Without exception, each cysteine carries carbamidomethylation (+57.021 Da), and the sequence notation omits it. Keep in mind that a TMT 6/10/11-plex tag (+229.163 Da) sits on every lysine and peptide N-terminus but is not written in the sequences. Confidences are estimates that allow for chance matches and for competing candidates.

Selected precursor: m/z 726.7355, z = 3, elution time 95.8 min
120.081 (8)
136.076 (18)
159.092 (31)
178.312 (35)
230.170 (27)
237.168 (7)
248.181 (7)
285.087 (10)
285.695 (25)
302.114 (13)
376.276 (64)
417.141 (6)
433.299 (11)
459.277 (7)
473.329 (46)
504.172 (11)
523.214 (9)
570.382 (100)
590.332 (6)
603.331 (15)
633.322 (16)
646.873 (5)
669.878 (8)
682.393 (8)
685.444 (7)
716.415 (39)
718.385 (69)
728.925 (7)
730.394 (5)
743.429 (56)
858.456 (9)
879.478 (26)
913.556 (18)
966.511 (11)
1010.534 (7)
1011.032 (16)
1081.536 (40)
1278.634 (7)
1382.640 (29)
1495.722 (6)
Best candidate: QTGSLYSDWDLLPPK - 99%
Formula: C95[13C]8H158N20[15N]2O29; Mass error: +3.3 ppm; Measured neutral mass: 2177.185 Da; Residues whose order the peaks leave open: Q1-T2, G3-S4, W9-D10
Assigned peaks: 376.276 [y1], 473.329 [y2], 237.168 [y2²⁺], 570.382 [y3], 285.695 [y3²⁺], 459.277 [b2], 603.331 [b4], 716.415 [b5], 879.478 [b6], 966.511 [b7], 1081.536 [b8], 1382.640 [b10], 1495.722 [b11], 302.114 [internal DW], 417.141 [internal DWD], 504.172 [internal SDWD], 136.076 [Imm-Y], 159.092 [Imm-W], 230.170 [intact tag]

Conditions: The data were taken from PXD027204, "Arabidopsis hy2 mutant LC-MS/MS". Organism: Arabidopsis thaliana. Sample details: strain: Col-4; material: seedlings; genotype: wild type; medium: half-strength Murashige and Skoog, 1% sucrose, agar; fraction: 5. Protein cleavage by trypsin. Instrument: Orbitrap Fusion Lumos (fragmentation by HCD).